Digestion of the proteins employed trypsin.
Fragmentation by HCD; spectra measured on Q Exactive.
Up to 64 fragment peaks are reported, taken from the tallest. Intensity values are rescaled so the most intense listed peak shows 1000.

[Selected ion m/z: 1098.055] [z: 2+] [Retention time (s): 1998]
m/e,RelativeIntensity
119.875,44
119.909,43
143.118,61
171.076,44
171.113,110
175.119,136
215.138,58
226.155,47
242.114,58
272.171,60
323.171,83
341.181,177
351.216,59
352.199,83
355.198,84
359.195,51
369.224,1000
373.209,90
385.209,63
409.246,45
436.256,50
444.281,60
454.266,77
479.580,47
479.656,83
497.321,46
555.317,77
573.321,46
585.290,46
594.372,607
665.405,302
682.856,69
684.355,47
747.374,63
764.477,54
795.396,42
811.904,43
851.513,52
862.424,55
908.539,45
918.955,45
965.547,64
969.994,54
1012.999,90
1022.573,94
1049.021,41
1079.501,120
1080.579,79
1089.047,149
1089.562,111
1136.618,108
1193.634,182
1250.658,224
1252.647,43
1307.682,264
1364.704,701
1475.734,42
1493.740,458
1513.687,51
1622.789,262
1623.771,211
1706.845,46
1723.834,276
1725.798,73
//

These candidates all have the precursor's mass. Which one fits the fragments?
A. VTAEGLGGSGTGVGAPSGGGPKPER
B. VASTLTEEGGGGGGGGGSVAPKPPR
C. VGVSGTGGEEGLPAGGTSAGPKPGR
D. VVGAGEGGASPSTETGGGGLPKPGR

VASTLTEEGGGGGGGGGSVAPKPPR, labeled B. Compare the matched b and y ions: 1 for A, 28 for B, 2 for C and 1 for D.

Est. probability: 99%
Ion assignments: y3 (369.224); y17 (1364.704); y5 (594.372); y18 (1493.740); y6 (665.405); y20 (1723.834); y16 (1307.682); y19 (1622.789); y15 (1250.658); y14 (1193.634); b4-H2O (341.181); parent-H2O^2 (1089.047); y1 (175.119); b2 (171.113); y13 (1136.618); y11 (1022.573); y23^2 (1012.999); internal-ASTL (373.209); internal-SVAP (355.198); y3-NH3 (352.199); b5-H2O (454.266); b6-H2O (555.317); y17^2 (682.856); y10 (965.547); y18^2 (747.374); a2 (143.118); y2 (272.171); y3-H2O (351.216); internal-TL (215.138); y20^2 (862.424); y7 (764.477); y8 (851.513); b4 (359.195); internal-PK (226.155); b7-H2O (684.355); b6 (573.321); y4 (497.321); y21^2 (918.955); y9 (908.539); y19^2 (811.904); y18-H2O (1475.734)